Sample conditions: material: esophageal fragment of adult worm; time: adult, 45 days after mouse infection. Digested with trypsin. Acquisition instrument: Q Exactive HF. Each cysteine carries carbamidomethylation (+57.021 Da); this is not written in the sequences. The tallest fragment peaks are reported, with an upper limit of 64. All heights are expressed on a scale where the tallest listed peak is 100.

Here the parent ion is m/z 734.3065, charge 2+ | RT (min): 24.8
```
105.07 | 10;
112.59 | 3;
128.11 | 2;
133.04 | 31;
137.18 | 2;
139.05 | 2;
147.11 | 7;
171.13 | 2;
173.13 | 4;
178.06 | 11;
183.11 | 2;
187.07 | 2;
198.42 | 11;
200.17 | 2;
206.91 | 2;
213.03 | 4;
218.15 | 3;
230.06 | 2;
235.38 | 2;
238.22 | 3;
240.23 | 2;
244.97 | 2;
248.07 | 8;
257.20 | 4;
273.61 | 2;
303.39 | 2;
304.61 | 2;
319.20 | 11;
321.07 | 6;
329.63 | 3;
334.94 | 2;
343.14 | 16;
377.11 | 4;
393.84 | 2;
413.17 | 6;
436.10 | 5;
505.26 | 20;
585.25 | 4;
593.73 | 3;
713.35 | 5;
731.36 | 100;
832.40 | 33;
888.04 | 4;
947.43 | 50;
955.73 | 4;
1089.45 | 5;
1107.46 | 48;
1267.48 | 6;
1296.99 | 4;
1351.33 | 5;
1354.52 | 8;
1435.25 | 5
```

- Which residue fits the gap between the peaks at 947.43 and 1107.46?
  The peaks are 160.03 apart, matching cysteine (C) with carbamidomethylation with residue mass 160.03.

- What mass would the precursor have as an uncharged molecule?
  Result 1466.598 Da; calc: (m/z − 1.00728) × 2.

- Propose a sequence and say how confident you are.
  LSCCDTPEGETAK
Assignment confidence: 99%

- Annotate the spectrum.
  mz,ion
133.04,C(cam) immonium
147.11,y_1
173.13,a_2
183.11,b_2-H2O
187.07,int(EG)
218.15,y_2
230.06,int(SC-H2O)
248.07,int(SC)
319.20,y_3
321.07,int(CC)
343.14,b_3-H2O
377.11,int(CDT)
413.17,int(PEGE)
436.10,int(CCD)
505.26,y_5
585.25,int(PEGETA)
713.35,y_7-H2O
731.36,y_7
832.40,y_8
947.43,y_9
1089.45,y_10-H2O
1107.46,y_10
1267.48,y_11
1354.52,y_12

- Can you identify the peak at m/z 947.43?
  The signal at m/z 947.43 is annotated y_9: the last 9 residues (DTPEGETAK), charge 1+.

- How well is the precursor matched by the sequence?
  m/z calculated: 734.3081. Resulting error: -2.2 ppm.

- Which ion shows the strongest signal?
  m/z 731.36 represents y_7, namely the last 7 residues (PEGETAK), charge 1+.

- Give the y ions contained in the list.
  y1, y2, y3, y5, y7, y8, y9, y10, y11 and y12.